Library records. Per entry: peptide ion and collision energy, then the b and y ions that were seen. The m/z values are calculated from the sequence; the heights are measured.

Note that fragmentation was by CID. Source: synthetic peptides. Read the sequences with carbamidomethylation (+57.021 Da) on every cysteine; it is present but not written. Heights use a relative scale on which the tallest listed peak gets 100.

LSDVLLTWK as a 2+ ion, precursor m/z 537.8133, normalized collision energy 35
201.123	10	b2
274.166	9	y4++
316.150	11	b3
333.192	10	y2
380.242	1	y6++
415.219	16	b4
434.240	29	y3
437.755	5	y7++
481.271	11	y8++
528.303	100	b5
547.324	26	y4
641.387	15	b6
660.408	32	y5
742.435	3	b7
759.476	12	y6
874.503	45	y7
928.514	2	b8
961.535	11	y8

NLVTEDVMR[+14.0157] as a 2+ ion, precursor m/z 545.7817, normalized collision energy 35
189.135	7	y1
228.134	22	b2
320.175	7	y2
327.203	46	b3
419.243	3	y3
428.250	6	b4
432.218	8	y7++
488.760	6	y8++
534.270	9	y4
557.293	2	b5
663.313	12	y5
672.320	2	b6
764.361	100	y6
771.388	4	b7
863.429	76	y7
902.429	4	b8

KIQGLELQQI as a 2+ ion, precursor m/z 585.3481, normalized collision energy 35
242.186	19	b2
260.160	17	y2
370.245	21	b3
388.219	8	y3
391.742	2	b7++
427.266	3	b4
455.771	18	b8++
501.303	16	y4
519.801	100	b9++
540.350	92	b5
630.346	50	y5
669.393	36	b6
743.430	3	y6
782.477	31	b7
800.451	16	y7
910.536	63	b8
928.510	10	y8
1038.594	8	b9
1041.594	1	y9

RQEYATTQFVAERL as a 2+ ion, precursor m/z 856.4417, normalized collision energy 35
288.203	7	y2
414.210	15	b3
488.283	4	y4
563.270	7	b9++
577.273	7	b4
648.310	7	b5
734.420	7	y6
749.358	7	b6
778.391	11	y13++
790.894	100	b13++
963.526	7	y8
978.464	22	b8
1064.573	11	y9
1125.532	19	b9
1135.611	11	y10
1224.601	26	b10
1295.638	15	b11
1298.674	37	y11
1424.680	30	b12
1427.717	11	y12
1555.775	19	y13

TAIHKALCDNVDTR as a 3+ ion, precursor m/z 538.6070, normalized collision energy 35
173.092	2	b2
175.119	2	y1
245.635	1	y4++
276.167	100	y2
286.176	1	b3
302.656	2	y5++
311.687	6	b6++
360.170	2	y6++
368.229	8	b7++
391.194	11	y3
423.235	4	b4
440.185	7	y7++
448.245	9	b8++
490.262	10	y4
496.727	12	y8++
505.758	19	b9++
532.245	67	y9++
551.330	9	b5
562.779	9	b10++
604.305	18	y5
612.314	13	b11++
622.367	8	b6
664.822	2	y11++
669.827	95	b12++
719.332	20	y6
720.351	24	b13++
721.364	8	y12++
735.451	11	b7
756.883	2	y13++
879.362	19	y7
895.482	2	b8
992.447	6	y8
1010.509	2	b9
1063.484	3	y9

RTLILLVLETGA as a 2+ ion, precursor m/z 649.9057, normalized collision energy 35
248.124	14	y3
371.240	2	b3
377.167	9	y4
461.826	5	b8++
484.324	6	b4
490.251	45	y5
526.347	15	b9++
576.871	54	b10++
589.319	22	y6
597.408	15	b5
605.382	42	b11++
702.403	10	y7
710.492	35	b6
809.561	100	b7
815.487	5	y8
922.645	39	b8
1051.687	39	b9
1152.735	3	b10

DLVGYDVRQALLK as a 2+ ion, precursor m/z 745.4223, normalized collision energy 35
229.118	9	b2
260.197	10	y2
328.187	9	b3
364.742	2	y6++
373.281	8	y3
385.208	5	b4
414.277	4	y7++
444.318	6	y4
459.738	2	b8++
471.790	3	y8++
523.767	11	b9++
548.271	7	b5
553.322	8	y9++
559.285	16	b10++
572.377	7	y5
581.833	23	y10++
615.828	5	b11++
631.367	30	y11++
663.298	12	b6
672.370	15	b12++
687.909	100	y12++
728.478	39	y6
762.367	3	b7
827.546	56	y7
918.468	8	b8
942.573	28	y8
1046.526	6	b9
1105.636	8	y9
1117.564	20	b10
1162.658	35	y10
1230.648	55	b11
1261.726	7	y11
1343.732	47	b12

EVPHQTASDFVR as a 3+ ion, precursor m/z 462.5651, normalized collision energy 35
175.119	2	y1
211.132	6	y3++
229.118	6	b2
268.645	4	y4++
274.187	8	y2
312.161	34	y5++
347.680	5	y6++
382.190	3	b7++
398.203	1	y7++
421.256	19	y3
530.762	3	y9++
536.283	20	y4
579.289	78	y10++
623.315	100	y5
694.352	7	y6

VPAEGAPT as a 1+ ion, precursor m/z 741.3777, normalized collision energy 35
268.166	5	b3
288.155	23	y3
345.177	24	y4
397.208	64	b4
454.230	50	b5
474.219	37	y5
525.267	2	b6
545.257	27	y6
642.309	100	y7

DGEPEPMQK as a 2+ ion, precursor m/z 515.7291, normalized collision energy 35
173.056	7	b2
275.171	1	y2
302.098	38	b3
365.184	35	y6++
429.705	2	y7++
458.216	12	y8++
503.265	8	y4
528.194	2	b5
632.307	1	y5
729.360	100	y6
884.345	4	b8

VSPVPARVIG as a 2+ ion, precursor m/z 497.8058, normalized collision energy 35
187.108	2	b2
189.123	2	y2
284.160	5	b3
306.695	4	y6++
356.229	10	y7++
383.229	12	b4
403.748	1	b8++
404.756	100	y8++
444.293	1	y4
448.272	6	y9++
460.290	20	b9++
480.282	21	b5
612.383	36	y6
711.451	1	y7
806.488	2	b8
808.504	6	y8